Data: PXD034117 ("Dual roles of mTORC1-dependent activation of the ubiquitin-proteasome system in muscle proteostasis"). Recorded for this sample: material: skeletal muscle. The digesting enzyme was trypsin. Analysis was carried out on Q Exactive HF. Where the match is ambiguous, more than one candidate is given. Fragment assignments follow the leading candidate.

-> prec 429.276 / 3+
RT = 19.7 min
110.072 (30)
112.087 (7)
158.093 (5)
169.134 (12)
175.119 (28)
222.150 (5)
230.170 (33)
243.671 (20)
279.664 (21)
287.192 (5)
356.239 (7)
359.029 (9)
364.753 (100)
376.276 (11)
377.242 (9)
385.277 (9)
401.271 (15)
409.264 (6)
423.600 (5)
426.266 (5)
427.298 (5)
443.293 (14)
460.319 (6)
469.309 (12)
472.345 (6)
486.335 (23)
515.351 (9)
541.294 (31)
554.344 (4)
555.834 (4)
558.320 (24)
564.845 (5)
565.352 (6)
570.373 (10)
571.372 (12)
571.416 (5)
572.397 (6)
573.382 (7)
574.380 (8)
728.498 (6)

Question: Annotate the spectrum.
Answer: {"immonium R-NH3": 112.087, "y1-NH3": 158.093, "y1": 175.119, "b2++": 222.150, "tag ion": 230.170, "b3++": 279.664, "b1": 287.192, "y4-NH3++": 356.239, "y4++": 364.753, "parent-NH3+++": 423.600, "b2-NH3": 426.266, "b2": 443.293, "y2-NH3": 515.351, "b3-NH3": 541.294, "b3": 558.320, "y4": 728.498}

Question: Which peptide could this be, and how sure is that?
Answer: [TMT6plex]-GRDPVK[TMT6plex]R 0.95

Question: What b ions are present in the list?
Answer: b1, b2 and b3.

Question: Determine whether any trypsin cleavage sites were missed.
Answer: The count is 2, after R2 and K6.

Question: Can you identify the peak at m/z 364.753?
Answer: That peak, m/z 364.753, is y4++: the last 4 residues (PVKR), charge 2+.

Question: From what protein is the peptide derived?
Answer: Eukaryotic translation initiation factor 4 gamma 1 (Eif4g1, Q6NZJ6), residues 1217 to 1223.